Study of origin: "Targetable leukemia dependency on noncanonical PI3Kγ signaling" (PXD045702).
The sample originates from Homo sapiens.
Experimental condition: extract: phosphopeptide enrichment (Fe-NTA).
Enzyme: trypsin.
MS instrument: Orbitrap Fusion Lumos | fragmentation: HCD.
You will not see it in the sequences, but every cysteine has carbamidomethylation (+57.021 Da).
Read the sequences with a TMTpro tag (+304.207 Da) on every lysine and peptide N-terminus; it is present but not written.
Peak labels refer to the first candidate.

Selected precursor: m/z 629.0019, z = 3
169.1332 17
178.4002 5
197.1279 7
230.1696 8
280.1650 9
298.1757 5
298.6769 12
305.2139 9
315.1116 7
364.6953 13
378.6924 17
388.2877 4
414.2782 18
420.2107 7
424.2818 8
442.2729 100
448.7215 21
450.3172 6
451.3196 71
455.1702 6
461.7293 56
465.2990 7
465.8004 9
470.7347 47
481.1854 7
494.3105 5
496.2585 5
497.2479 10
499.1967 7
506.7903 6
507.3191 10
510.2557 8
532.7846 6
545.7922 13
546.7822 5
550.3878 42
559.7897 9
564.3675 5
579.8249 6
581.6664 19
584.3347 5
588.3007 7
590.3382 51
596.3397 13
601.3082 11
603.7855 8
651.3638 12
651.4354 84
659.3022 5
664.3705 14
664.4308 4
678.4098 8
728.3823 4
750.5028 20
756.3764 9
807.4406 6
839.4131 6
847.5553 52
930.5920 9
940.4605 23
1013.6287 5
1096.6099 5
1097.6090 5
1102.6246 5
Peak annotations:
451.3196	y1
550.3878	y2
651.4354	y3
750.5028	y4
847.5553	y5
424.2818	y5++
442.2729	b1
298.6769	b3++
756.3764	b4
378.6924	b4++
930.5920	y6-H3PO4
465.8004	y6-H3PO4++
839.4131	b5-H2O
420.2107	b5-H2O++
940.4605	b6-H3PO4
470.7347	b6-H3PO4++
659.3022	b9-H2O++
414.2782	a1
728.3823	a4
169.1332	int(PV-CO)
197.1279	int(PV)
280.1650	int(PVT-H2O)
298.1757	int(PVT)
315.1116	int(PGC)
305.2139	whole tag
Peptide call: HPGCTT[Phospho]PVTVK, probability 70%; or HPGCT[Phospho]TPVTVK, probability 25%
The peaks do not settle the modification site.
Protein match: Kinesin-like protein KIF20B (KIF20B, Q96Q89)
Neutral mass: 1883.984 Da